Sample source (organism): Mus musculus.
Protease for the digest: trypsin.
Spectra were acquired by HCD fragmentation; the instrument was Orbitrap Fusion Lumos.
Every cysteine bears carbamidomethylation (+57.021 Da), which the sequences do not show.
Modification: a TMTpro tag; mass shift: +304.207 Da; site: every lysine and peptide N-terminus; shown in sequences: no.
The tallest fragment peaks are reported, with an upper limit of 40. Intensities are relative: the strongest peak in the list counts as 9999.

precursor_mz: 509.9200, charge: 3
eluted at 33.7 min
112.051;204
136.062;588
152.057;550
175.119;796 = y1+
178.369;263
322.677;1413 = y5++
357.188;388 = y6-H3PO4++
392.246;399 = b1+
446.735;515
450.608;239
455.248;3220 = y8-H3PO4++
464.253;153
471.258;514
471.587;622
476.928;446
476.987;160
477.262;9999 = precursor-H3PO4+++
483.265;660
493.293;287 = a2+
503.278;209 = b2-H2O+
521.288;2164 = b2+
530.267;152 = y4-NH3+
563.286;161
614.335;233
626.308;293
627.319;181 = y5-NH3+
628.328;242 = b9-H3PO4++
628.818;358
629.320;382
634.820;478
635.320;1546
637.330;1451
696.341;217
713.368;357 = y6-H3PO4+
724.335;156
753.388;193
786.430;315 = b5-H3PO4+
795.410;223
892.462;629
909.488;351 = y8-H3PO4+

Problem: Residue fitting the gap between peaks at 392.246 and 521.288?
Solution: With a residue mass of 129.043, glutamate (E) matches the gap of 129.042.

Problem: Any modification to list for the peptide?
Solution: Yes, the peptide carries phosphorylation on S5.

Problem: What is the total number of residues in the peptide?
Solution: It has 10 residues.

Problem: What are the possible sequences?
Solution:
  SEPVS(+79.97)PSRER (prob. 99%)

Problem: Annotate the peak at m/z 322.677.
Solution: m/z 322.677 is assigned as y5++, that is, the last 5 residues (PSRER), charge 2+.

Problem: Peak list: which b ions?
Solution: b1 and b2.

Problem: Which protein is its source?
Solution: Myocyte-specific enhancer factor 2D (Mef2d, Q63943), residues 433 to 442.

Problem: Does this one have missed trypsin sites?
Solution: 1 in total, after R8.